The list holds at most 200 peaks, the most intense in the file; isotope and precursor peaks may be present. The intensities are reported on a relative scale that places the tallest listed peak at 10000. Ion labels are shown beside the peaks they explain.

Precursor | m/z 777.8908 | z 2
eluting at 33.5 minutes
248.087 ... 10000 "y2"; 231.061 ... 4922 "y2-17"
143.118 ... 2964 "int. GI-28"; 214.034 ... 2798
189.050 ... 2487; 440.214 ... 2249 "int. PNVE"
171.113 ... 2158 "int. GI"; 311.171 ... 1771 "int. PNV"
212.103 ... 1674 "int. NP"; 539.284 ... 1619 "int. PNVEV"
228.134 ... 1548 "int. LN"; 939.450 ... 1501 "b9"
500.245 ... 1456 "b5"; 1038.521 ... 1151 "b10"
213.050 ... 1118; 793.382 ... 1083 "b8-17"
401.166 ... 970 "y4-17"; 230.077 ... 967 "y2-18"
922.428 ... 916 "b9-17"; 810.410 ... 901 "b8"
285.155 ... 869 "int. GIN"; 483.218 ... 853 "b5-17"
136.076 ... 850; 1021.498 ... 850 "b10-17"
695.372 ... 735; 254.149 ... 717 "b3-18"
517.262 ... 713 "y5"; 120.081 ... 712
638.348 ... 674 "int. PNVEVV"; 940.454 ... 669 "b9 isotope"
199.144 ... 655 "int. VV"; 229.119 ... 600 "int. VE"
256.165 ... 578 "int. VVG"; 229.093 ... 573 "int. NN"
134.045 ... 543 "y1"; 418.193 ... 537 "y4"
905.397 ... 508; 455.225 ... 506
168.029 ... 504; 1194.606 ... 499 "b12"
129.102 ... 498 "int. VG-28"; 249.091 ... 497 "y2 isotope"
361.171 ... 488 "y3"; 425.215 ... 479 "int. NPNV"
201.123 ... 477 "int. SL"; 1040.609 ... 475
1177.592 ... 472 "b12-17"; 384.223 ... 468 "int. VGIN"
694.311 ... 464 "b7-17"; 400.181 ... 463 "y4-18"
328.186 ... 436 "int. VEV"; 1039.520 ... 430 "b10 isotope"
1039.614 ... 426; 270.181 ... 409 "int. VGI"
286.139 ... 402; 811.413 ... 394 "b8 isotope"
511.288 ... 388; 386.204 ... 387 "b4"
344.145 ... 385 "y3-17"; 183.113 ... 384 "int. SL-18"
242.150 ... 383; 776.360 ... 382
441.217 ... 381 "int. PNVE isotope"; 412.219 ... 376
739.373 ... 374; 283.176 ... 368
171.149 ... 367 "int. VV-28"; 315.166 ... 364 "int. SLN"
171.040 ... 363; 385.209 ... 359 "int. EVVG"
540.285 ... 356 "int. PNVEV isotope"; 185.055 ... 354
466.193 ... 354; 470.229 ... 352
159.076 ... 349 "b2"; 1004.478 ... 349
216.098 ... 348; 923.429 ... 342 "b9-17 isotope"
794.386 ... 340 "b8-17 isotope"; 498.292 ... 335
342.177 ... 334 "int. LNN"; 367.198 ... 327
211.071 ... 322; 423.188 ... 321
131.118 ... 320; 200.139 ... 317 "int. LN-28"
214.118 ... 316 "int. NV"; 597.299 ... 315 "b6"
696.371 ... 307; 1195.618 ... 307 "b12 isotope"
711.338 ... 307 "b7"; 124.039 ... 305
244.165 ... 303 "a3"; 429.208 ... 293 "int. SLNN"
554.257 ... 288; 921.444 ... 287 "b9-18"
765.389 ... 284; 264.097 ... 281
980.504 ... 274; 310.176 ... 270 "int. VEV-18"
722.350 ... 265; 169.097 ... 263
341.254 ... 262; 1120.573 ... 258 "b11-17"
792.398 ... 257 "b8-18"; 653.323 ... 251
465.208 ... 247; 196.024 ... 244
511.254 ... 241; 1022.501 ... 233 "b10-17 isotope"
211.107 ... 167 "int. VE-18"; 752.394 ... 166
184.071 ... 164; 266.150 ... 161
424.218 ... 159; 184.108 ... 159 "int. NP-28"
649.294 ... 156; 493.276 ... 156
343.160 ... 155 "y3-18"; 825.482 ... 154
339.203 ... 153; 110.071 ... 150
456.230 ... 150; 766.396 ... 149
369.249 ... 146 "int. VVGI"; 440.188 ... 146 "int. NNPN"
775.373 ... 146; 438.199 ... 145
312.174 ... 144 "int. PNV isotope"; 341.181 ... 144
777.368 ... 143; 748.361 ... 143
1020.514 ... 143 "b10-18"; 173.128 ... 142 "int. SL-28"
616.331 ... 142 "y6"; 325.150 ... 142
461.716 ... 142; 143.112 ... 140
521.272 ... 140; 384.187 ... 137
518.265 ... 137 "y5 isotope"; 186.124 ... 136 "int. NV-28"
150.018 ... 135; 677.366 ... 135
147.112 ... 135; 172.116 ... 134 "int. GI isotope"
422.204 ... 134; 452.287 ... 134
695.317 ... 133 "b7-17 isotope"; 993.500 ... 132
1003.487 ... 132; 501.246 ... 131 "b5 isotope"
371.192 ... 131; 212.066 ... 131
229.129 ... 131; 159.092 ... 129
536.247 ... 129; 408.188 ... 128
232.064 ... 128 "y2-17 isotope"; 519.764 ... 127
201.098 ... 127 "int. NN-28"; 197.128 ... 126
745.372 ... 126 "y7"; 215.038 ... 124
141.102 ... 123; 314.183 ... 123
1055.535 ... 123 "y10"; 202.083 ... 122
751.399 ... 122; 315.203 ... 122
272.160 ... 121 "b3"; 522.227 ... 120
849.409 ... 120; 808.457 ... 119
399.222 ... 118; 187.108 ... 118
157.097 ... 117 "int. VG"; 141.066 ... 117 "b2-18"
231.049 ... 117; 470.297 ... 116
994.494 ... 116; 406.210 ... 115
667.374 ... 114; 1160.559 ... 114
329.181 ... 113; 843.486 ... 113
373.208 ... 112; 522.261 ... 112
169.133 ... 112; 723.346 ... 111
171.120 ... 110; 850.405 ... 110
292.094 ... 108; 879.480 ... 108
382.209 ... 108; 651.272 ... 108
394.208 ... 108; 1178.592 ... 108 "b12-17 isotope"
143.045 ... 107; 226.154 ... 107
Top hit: ASLNNPNVEVVGIND, probability 99%
Modifications: none
Elemental formula: C65H107N19O25
Theoretical neutral mass: 1553.7686 Da
Intensity explained: 68%
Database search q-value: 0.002
Observed mass: 1553.767 Da
Specificity: one end was not made by the enzyme

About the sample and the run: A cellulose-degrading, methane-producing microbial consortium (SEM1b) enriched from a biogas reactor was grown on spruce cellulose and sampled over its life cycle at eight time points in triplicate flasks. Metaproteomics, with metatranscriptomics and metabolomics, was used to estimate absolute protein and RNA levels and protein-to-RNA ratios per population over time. The sample: organism: SEM1b microbial consortium (Ruminiclostridium thermocellum, Coprothermobacter proteolyticus, Methanothermobacter thermautotrophicus and others); material: cells from culture; medium: spruce cellulose medium; time: 13 h. Protease: trypsin. The peptide ions were fragmented by HCD; the mass spectrometer was Q Exactive.